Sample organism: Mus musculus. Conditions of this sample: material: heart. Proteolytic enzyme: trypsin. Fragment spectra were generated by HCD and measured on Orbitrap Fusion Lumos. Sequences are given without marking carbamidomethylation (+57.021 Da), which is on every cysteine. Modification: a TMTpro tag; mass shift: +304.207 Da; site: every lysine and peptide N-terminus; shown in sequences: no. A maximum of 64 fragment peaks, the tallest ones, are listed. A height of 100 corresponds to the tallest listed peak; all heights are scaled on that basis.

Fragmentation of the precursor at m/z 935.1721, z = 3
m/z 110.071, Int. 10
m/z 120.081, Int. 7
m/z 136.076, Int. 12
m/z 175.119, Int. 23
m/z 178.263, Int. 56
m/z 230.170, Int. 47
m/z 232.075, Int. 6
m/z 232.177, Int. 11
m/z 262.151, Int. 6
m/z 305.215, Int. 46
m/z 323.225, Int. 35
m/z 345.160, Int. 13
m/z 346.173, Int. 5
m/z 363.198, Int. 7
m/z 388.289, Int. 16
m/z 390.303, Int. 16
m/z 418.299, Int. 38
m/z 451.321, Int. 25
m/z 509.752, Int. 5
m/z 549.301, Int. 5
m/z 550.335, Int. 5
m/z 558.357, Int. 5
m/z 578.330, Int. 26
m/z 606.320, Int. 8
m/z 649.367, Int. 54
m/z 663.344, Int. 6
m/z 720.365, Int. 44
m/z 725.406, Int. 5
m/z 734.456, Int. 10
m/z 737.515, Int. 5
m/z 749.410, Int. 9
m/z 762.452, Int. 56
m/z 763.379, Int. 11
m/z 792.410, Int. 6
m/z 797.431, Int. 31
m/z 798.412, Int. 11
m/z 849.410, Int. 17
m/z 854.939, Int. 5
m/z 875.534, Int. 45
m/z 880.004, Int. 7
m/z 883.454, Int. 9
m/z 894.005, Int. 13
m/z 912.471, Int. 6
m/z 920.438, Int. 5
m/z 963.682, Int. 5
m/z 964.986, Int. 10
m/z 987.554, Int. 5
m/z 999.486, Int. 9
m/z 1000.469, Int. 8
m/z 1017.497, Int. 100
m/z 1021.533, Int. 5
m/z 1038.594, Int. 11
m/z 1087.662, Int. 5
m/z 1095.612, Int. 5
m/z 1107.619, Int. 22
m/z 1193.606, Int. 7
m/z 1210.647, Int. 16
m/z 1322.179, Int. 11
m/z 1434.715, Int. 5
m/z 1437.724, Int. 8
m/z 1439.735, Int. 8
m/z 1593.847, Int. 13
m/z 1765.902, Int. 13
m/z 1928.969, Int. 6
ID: LCALLYGDSGKPAEGGGSVTSR
Chance of being right: 99%
Modified residues: only the fixed ones
Formula: C108[13C]14H201N29[15N]4O39S
Backbone bonds with an ion: 19 of 21
Species: Mus musculus
Residues the ladder does not order: S9-G10, S18-V19
Peaks accounted for:
175.119,y1+ +R
262.151,y2+ +S
363.198,y3+ +T
549.301,y5+ +SV
606.320,y6+ +G
663.344,y7+ +G
720.365,y8+ +G
849.410,y9+ +E
920.438,y10+ +A
1017.497,y11+ +P
725.406,y12++ +K
1593.847,y14+ +SG
797.431,y14++
854.939,y15++ +D
1765.902,y16+ +G
883.454,y16++
1928.969,y17+ +Y
964.986,y17++
1021.533,y18++ +L
1193.606,y21++ +CAL
418.299,b1+ +L
578.330,b2+ +C
649.367,b3+ +A
762.452,b4+ +L
875.534,b5+ +L
1038.594,b6+ +Y
1095.612,b7+ +G
1210.647,b8+ +D
894.005,b11++ +SGK
346.173,y3-NH3+
999.486,y11-H2O+
1000.469,y11-NH3+
390.303,a1+
550.335,a2+
734.456,a4+
232.075,internal CA
345.160,internal CAL
136.076,Y immonium
305.215,tag ion